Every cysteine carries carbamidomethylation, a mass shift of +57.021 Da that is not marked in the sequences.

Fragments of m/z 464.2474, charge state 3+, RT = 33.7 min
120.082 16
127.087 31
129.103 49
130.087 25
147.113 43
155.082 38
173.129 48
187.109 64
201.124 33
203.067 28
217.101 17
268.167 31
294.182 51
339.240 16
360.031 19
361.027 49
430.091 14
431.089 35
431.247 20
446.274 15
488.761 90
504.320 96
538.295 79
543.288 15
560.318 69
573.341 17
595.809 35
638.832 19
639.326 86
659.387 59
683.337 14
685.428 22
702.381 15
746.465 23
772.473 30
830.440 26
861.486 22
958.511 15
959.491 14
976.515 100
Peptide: LSDVN[Deamidated]DNKPIFK (99%)
Formula: C62H99N15O21 | Precursor mass error: +4.6 ppm | Share of listed intensity explained: 60% | Taxon: Homo sapiens | Residues whose order the peaks leave open: N7-K8, P9-I10
Marked peaks:
m/z 147.113: y1 +K
m/z 294.182: y2 +F
m/z 504.320: y4 +PI
m/z 746.465: y6 +NK
m/z 861.486: y7 +D
m/z 431.247: y7++
m/z 976.515: y8 +N[Deamidated]
m/z 488.761: y8++
m/z 538.295: y9++ +V
m/z 595.809: y10++ +D
m/z 639.326: y11++ +S
m/z 201.124: b2 +LS
m/z 129.103: y1-H2O
m/z 130.087: y1-NH3
m/z 958.511: y8-H2O
m/z 959.491: y8-NH3
m/z 173.129: a2
m/z 203.067: SD internal
m/z 339.240: KPI internal
m/z 120.082: imm. F

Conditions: The specimen is from Homo sapiens. The peptides come from proteins digested with trypsin. The method of fragmentation was HCD.